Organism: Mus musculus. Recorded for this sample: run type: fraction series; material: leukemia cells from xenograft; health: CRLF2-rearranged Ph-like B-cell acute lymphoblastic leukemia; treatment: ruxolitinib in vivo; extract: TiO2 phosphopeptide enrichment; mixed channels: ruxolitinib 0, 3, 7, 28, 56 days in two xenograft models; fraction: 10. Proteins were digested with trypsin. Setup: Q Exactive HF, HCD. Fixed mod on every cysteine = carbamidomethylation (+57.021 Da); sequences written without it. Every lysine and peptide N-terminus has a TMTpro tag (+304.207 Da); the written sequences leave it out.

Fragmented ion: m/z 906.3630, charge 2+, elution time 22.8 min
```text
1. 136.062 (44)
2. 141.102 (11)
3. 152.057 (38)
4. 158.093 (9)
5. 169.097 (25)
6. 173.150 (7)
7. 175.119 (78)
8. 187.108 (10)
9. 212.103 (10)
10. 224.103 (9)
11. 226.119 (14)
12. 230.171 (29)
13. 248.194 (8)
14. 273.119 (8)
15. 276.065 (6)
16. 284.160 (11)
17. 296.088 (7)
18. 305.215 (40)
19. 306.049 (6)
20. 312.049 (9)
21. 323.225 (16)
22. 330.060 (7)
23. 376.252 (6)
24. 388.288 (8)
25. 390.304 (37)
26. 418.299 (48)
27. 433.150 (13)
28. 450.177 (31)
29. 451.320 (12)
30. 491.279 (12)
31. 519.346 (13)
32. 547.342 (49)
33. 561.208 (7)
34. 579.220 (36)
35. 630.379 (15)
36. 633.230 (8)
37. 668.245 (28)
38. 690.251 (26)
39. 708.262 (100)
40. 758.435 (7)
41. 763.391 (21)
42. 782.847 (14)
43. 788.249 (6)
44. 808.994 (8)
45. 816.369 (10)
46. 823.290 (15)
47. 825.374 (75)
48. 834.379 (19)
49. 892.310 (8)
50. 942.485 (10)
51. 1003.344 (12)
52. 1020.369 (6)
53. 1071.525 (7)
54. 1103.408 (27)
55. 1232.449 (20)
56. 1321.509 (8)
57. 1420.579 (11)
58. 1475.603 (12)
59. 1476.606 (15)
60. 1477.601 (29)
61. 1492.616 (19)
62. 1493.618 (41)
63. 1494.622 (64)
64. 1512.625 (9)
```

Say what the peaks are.
y1 175.12; y3 450.18; y4 579.22; y5 708.26; y6 823.29; b1 418.30; b2 547.34; y1-NH3 158.09; y2-NH3 273.12; y3-NH3 433.15; y4-H2O 561.21; y5-H2O 690.25; y7-H3PO4 892.31; y8-H3PO4 1020.37; b3-CH4SO 630.38; b4-CH4SO 758.44; a1 390.30; a2 519.35; whole tag 305.22

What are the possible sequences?
1. LEM(+15.99)QS(+79.97)DEECDR (secure)